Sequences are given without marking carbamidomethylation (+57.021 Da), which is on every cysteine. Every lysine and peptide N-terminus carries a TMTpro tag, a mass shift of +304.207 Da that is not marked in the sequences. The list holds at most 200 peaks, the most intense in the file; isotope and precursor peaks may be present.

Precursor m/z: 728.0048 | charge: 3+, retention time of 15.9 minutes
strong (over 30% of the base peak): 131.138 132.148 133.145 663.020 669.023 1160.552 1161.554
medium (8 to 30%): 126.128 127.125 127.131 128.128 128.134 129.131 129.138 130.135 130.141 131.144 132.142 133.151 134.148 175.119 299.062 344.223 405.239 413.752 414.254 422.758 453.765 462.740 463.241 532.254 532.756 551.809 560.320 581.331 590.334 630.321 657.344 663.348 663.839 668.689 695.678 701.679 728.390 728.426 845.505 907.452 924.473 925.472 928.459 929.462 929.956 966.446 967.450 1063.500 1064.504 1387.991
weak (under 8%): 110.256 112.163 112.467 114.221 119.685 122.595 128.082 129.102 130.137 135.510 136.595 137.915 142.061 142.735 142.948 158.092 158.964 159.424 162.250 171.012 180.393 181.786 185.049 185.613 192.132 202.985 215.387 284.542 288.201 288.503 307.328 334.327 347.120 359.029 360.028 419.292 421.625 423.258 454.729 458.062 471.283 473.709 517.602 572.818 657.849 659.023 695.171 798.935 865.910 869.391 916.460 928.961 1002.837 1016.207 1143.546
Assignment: RRS[Phospho]AS[Phospho]PPPATSSSSSSR
Probability: 90%
Not ruled out: none in contention
Formula: C75[13C]7H143N27[15N]2O36P2
Theoretical neutral mass: 2180.9901 Da
Error: +1.1 ppm
Bond coverage: 5 of 16
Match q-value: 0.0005
From protein: Splicing factor, arginine/serine-rich 19 (SCAF1, Q9H7N4)
Residues: 610-626
Precursor neutral mass: 2180.993 Da
Peak assignments: 1160.55 -> y12; 1161.55 -> y12 iso1; 133.15 -> reporter; 131.14 -> reporter; 132.15 -> reporter; 133.15 -> reporter; 130.14 -> reporter; 967.45 -> y10 iso1; 462.74 -> b5-H3PO4++; 1063.50 -> y11; 129.14 -> reporter; 966.45 -> y10; 134.15 -> reporter; 130.14 -> reporter; 127.13 -> reporter; 1064.50 -> y11 iso1; 127.13 -> reporter; 175.12 -> y1; 532.25 -> y11++; 463.24 -> b5-H3PO4++ iso1; 126.13 -> reporter; 128.13 -> reporter; 129.13 -> reporter; 128.13 -> reporter; 131.14 -> reporter; 924.47 -> b5-H3PO4; 132.14 -> reporter; 925.47 -> b5-H3PO4 iso1; 869.39 -> y9; 158.09 -> y1-NH3; 130.14 -> reporter

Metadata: The sample derives from Homo sapiens. Enzyme used for proteolysis: trypsin. Precursors were fragmented using HCD; instrument: Orbitrap Fusion Lumos.